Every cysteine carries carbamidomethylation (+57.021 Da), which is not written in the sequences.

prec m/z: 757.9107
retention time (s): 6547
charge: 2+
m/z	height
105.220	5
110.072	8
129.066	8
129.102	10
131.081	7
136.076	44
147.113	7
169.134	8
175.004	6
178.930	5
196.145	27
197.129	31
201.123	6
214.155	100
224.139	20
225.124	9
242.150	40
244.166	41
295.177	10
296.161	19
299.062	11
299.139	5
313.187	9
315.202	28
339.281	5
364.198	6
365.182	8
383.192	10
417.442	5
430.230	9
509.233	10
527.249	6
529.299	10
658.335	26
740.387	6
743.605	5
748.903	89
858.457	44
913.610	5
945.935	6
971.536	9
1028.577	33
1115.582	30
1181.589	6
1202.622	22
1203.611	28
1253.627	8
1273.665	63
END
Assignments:
147.113  y1
244.166  y2
315.202  y3
430.230  y4
529.299  y5
658.335  y6
858.457  y8
971.536  y9
1115.582  y11
1202.622  y12
1273.665  y13
242.150  b2
313.187  b3
129.102  y1-H2O
224.139  b2-H2O
225.124  b2-NH3
295.177  b3-H2O
296.161  b3-NH3
383.192  b4-NH3
527.249  b6-NH3
740.387  b8-H2O
1253.627  b13-H2O
214.155  a2
748.903  precursor-H2O++
201.123  int. TV
Likeliest peptide: QIASSGLTVEVDAPK
Conf.: confident
PTMs: none | Matched intensity: 69% | Bond coverage: 11 of 14 | Species: Homo sapiens | Residues whose order the peaks leave open: Q1-I2, S5-G6, T8-V9

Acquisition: The sample is from Homo sapiens. Recorded for this sample: material: colorectal tissue, microdissected cells (FFPE); clinical group: normal mucosa. Note that fragmentation was by HCD.